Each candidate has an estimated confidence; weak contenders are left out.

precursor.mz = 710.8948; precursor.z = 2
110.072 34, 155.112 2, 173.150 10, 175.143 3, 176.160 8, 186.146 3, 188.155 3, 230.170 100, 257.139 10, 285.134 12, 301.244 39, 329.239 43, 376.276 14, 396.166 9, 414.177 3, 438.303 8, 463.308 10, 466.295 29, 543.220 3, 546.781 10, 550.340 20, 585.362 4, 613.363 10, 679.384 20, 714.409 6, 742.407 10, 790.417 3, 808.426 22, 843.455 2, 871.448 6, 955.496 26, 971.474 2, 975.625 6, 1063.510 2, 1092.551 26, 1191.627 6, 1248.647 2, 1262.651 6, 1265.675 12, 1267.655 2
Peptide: [+229.1629]-VHFEESSK[+229.1629]
Confidence: firm
Not ruled out: nothing close
Modified residues: a TMT 6/10/11-plex tag on the N-terminus and a TMT 6/10/11-plex tag on K8 | Precursor error: -0.9 ppm | Cleavages seen: 7 of 7 | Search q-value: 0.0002 | Protein: X-ray repair cross-complementing protein 6 (XRCC6, P12956) | Protein positions: 231-238 | Protein's organism: Homo sapiens
Marked peaks: 110.072 (Imm-H); 230.170 (cleaved tag); 257.139 (internal HF-CO); 285.134 (internal HF); 301.244 (a1); 329.239 (b1); 376.276 (y1); 396.166 (internal HFE-H2O); 414.177 (internal HFE); 438.303 (a2); 463.308 (y2); 466.295 (b2); 543.220 (internal HFEE); 546.781 (y7^2); 550.340 (y3); 613.363 (b3); 679.384 (y4); 714.409 (a4); 742.407 (b4); 790.417 (y5-H2O); 808.426 (y5); 843.455 (a5); 871.448 (b5); 955.496 (y6); 1092.551 (y7)

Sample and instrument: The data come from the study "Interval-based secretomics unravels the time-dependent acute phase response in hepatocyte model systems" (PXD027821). Source species: Homo sapiens. Recorded for this sample: material: secretome (cell culture supernatant). Peptides were produced with trypsin as the protease. Recorded on Q Exactive.